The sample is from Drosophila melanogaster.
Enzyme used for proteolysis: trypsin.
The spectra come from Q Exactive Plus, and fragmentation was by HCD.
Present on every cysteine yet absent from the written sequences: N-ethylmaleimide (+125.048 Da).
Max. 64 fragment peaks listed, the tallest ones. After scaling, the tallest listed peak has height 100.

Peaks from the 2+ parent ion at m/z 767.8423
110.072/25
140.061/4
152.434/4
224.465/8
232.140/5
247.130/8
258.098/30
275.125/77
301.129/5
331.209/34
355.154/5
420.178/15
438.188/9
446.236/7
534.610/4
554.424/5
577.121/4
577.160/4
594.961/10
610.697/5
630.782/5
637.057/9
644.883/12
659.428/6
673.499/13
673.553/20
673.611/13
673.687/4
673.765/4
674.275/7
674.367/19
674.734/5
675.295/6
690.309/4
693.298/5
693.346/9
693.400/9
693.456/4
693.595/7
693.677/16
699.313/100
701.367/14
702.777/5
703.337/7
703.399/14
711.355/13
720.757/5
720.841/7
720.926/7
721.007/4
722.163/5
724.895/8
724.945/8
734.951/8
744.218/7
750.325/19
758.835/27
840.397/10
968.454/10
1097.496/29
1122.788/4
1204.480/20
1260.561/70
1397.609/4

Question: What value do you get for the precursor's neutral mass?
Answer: 1533.670 Da, found by subtracting 1.00728 from the m/z and multiplying the difference by 2.

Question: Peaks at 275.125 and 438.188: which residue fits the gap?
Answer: It works out to 163.063, which fits tyrosine (Y) (residue mass 163.063).

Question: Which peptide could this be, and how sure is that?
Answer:
#1 HHYEQHQEDVGR: very high

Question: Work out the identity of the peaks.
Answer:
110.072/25 imm H
140.061/4 ?
152.434/4 ?
224.465/8 ?
232.140/5 y2
247.130/8 a2
258.098/30 ?
275.125/77 b2
301.129/5 int. HY
331.209/34 y3
355.154/5 ?
420.178/15 b3-H2O
438.188/9 b3
446.236/7 y4
534.610/4 ?
554.424/5 ?
577.121/4 ?
577.160/4 ?
594.961/10 ?
610.697/5 ?
630.782/5 y10²⁺
637.057/9 ?
644.883/12 ?
659.428/6 ?
673.499/13 ?
673.553/20 ?
673.611/13 ?
673.687/4 ?
673.765/4 ?
674.275/7 ?
674.367/19 ?
674.734/5 ?
675.295/6 ?
690.309/4 y11-H2O²⁺
693.298/5 ?
693.346/9 ?
693.400/9 ?
693.456/4 ?
693.595/7 ?
693.677/16 ?
699.313/100 y11²⁺
701.367/14 ?
702.777/5 ?
703.337/7 y6
703.399/14 ?
711.355/13 ?
720.757/5 ?
720.841/7 ?
720.926/7 ?
721.007/4 ?
722.163/5 ?
724.895/8 ?
724.945/8 ?
734.951/8 ?
744.218/7 ?
750.325/19 ?
758.835/27 precursor-H2O²⁺
840.397/10 y7
968.454/10 y8
1097.496/29 y9
1122.788/4 ?
1204.480/20 b9
1260.561/70 y10
1397.609/4 y11

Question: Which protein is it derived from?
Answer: Chromodomain-helicase-DNA-binding protein Mi-2 homolog (Mi-2, O97159), residues 1307 to 1318 (shared; other genes: 1).

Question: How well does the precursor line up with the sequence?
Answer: Calculated m/z: 767.8427; error: -0.6 ppm.

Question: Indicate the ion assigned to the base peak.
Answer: m/z 699.313 is assigned as y11²⁺, that is, the last 11 residues (HYEQHQEDVGR), charge 2+.